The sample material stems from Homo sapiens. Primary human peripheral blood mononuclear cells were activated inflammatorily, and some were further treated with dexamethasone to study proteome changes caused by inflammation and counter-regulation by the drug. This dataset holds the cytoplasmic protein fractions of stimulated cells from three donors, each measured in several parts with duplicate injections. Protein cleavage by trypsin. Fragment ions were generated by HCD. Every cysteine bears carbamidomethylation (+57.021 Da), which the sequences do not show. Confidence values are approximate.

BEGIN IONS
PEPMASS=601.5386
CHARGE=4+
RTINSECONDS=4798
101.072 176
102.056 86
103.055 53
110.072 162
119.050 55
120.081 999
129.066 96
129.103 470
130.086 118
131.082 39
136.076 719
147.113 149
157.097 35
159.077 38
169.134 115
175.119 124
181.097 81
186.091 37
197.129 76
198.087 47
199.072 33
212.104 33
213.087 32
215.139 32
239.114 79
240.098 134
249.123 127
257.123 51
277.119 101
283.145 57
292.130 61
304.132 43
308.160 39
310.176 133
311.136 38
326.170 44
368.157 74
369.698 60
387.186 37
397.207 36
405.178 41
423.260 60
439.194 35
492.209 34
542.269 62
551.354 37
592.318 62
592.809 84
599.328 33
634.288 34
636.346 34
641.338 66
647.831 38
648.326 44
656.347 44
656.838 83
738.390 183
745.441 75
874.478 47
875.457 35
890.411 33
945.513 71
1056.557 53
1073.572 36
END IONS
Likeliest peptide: FEQSASNFYQQQAEGHKLYK
ID confidence: confident
Modified residues: none
Precursor error: -1.6 ppm
Bond coverage: 11 of 19
Organism: Homo sapiens
Measured neutral mass: 2402.125 Da
Residues the ladder does not order: F1-E2, A5-Q11, G15-H16
Ions assigned: 101.072 imm Q; 102.056 imm E; 110.072 imm H; 120.081 imm F; 129.103 y1-H2O+; 130.086 y1-NH3+; 131.082 int SA-CO; 136.076 imm Y; 147.113 y1+; 159.077 int SA; 249.123 a2+; 257.123 int QQ; 277.119 b2+; 283.145 int FY-CO; 292.130 int YQ; 310.176 y2+; 311.136 int FY; 405.178 b3+; 423.260 y3+; 439.194 int FYQ; 492.209 b4+; 551.354 y4+; 592.318 y10-H2O++; 592.809 y10-NH3++; 656.347 y11-H2O++; 656.838 y11-NH3++; 745.441 y6+; 874.478 y7+; 945.513 y8+; 1056.557 y9-NH3+; 1073.572 y9+